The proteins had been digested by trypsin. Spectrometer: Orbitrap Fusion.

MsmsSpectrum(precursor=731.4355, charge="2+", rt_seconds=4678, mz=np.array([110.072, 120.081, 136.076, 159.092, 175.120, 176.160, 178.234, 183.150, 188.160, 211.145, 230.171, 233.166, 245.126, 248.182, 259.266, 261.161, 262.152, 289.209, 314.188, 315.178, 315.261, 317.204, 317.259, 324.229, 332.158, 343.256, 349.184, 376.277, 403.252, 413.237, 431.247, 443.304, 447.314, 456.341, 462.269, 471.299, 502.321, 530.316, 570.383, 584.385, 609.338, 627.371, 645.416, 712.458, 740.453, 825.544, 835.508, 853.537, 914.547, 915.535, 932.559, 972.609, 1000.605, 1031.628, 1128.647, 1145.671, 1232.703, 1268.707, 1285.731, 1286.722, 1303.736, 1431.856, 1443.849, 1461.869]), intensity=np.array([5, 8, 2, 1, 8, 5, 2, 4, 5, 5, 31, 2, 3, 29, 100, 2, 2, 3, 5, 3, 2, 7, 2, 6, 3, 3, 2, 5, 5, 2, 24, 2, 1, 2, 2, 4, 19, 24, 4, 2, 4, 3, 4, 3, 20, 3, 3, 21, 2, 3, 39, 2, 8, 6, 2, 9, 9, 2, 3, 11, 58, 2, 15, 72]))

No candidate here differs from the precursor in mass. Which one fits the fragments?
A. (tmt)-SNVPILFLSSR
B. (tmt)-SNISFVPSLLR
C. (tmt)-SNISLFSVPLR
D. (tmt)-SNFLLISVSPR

(A)
Counting the matched b and y ions gives 16 for A, 5 for B, 5 for C and 5 for D.

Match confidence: high, 99%
Fragment annotation: {"120.081": "F immonium", "175.120": "y1+", "230.171": "whole tag", "245.126": "y2-NH3+", "262.152": "y2+", "289.209": "a1+", "317.204": "b1+", "324.229": "internal-PIL", "332.158": "y3-NH3+", "349.184": "y3+", "403.252": "a2+", "413.237": "b2-H2O+", "431.247": "b2+", "462.269": "y4+", "471.299": "internal-PILF", "502.321": "a3+", "530.316": "b3+", "584.385": "internal-PILFL", "609.338": "y5+", "627.371": "b4+", "712.458": "a5+", "740.453": "b5+", "825.544": "a6+", "835.508": "y7+", "853.537": "b6+", "914.547": "y8-H2O+", "915.535": "y8-NH3+", "932.559": "y8+", "972.609": "a7+", "1000.605": "b7+", "1031.628": "y9+", "1128.647": "y10-NH3+", "1145.671": "y10+", "1461.869": "parent+"}